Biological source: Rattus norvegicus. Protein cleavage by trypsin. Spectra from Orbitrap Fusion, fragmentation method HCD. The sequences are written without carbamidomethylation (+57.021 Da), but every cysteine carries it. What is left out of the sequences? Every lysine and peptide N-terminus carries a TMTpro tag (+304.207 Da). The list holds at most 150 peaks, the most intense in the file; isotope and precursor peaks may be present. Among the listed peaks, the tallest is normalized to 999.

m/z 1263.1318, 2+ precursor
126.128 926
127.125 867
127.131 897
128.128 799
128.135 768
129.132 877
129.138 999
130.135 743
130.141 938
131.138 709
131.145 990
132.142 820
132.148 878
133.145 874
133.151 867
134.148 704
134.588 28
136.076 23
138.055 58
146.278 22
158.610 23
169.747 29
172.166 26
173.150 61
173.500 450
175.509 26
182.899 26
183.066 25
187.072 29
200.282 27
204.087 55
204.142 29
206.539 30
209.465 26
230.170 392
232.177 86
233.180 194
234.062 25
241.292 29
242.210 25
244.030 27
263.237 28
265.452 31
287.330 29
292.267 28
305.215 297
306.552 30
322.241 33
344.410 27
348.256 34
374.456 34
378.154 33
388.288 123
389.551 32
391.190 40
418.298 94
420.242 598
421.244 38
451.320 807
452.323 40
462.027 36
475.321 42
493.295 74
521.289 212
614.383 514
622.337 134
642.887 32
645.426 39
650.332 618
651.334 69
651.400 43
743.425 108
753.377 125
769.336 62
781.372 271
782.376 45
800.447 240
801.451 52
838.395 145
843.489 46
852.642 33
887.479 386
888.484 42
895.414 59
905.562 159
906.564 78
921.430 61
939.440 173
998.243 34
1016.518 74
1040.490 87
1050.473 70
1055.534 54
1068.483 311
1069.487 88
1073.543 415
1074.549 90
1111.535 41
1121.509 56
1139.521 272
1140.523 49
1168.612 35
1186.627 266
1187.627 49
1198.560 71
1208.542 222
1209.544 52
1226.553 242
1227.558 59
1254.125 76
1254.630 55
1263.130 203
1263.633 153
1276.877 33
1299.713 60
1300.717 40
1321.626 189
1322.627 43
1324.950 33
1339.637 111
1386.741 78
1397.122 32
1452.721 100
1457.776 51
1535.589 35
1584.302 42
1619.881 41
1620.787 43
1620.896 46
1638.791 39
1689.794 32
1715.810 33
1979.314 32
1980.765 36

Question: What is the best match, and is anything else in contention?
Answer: DTEMGTEASILGESGEYK (almost certain)

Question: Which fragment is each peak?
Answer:
reporter ion: 126.128
reporter ion: 127.125
reporter ion: 127.131
reporter ion: 128.128
reporter ion: 128.135
reporter ion: 129.132
reporter ion: 129.138
reporter ion: 130.135
reporter ion: 130.141
reporter ion: 131.138
reporter ion: 131.145
reporter ion: 132.142
reporter ion: 132.148
reporter ion: 133.145
reporter ion: 133.151
reporter ion: 134.148
imm Y: 136.076
internal-GE: 187.072
whole tag: 305.215
b1: 420.242
b1 iso1: 421.244
y1: 451.320
y1 iso1: 452.323
a2: 493.295
b2: 521.289
y2: 614.383
a3: 622.337
b3: 650.332
b3 iso1: 651.334
y3: 743.425
a4: 753.377
b4: 781.372
b4 iso1: 782.376
y4: 800.447
y4 iso1: 801.451
b5: 838.395
y5: 887.479
y5 iso1: 888.484
b6-H2O: 921.430
b6: 939.440
y6: 1016.518
a7: 1040.490
b7-H2O: 1050.473
y7-H2O: 1055.534
b7: 1068.483
b7 iso1: 1069.487
y7: 1073.543
y7 iso1: 1074.549
b8-H2O: 1121.509
b8: 1139.521
b8 iso1: 1140.523
y8-H2O: 1168.612
y8: 1186.627
y8 iso1: 1187.627
a9: 1198.560
b9-H2O: 1208.542
b9-H2O iso1: 1209.544
b9: 1226.553
b9 iso1: 1227.558
precursor-H2O++: 1254.125
precursor-H2O++ iso1: 1254.630
precursor++: 1263.130
precursor++ iso1: 1263.633
y9: 1299.713
y9 iso1: 1300.717
b10-H2O: 1321.626
b10-H2O iso1: 1322.627
b10: 1339.637
y10: 1386.741
b11: 1452.721
y11: 1457.776
b13-H2O: 1620.787
b13: 1638.791

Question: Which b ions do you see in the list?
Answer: b1, b2, b3, b4, b5, b6, b7, b8, b9, b10, b11 and b13.